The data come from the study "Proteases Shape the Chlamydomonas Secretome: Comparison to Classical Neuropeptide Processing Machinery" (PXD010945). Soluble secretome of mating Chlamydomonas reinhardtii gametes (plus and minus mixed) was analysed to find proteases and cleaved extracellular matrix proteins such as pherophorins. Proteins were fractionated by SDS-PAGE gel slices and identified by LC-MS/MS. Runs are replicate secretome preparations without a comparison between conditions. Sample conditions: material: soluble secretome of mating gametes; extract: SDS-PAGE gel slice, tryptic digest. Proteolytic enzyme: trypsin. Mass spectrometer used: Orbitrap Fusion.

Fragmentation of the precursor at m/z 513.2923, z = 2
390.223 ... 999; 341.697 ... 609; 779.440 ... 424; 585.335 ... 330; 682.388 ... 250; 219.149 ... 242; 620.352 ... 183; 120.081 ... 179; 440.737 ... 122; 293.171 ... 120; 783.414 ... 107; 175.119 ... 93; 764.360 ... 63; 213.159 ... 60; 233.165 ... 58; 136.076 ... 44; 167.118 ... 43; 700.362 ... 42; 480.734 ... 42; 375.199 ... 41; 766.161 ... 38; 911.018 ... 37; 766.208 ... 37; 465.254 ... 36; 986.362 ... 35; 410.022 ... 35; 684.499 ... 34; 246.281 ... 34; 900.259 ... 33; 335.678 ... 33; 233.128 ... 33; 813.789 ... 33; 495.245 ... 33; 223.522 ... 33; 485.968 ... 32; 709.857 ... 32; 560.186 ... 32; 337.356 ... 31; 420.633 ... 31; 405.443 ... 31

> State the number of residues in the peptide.
It has 9 residues.

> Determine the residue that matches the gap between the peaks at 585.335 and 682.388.
The interval measures 97.053 and matches proline (P), residue mass 97.053.

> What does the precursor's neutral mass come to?
1024.570 Da, found by subtracting 1.00728 from the m/z and multiplying the difference by 2.

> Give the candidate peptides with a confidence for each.
FVPPPLAER [99%]

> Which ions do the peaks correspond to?
175.12 y1, 375.20 y3, 585.34 y5, 293.17 y5++, 682.39 y6, 341.70 y6++, 779.44 y7, 390.22 y7++, 219.15 a2, 120.08 F immonium

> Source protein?
NAD(P)H-hydrate epimerase (CHLRE_08g378200v5, A0A2K3DHV3), residues 245 to 253.

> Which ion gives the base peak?
That's y7++ at m/z 390.223, in other words the last 7 residues (PPPLAER), charge 2+.

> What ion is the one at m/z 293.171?
The peak at m/z 293.171 is assigned to y5++, which represents the last 5 residues (PLAER), charge 2+.

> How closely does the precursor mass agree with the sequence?
Calculation gives m/z 513.2926, hence an error of -0.5 ppm.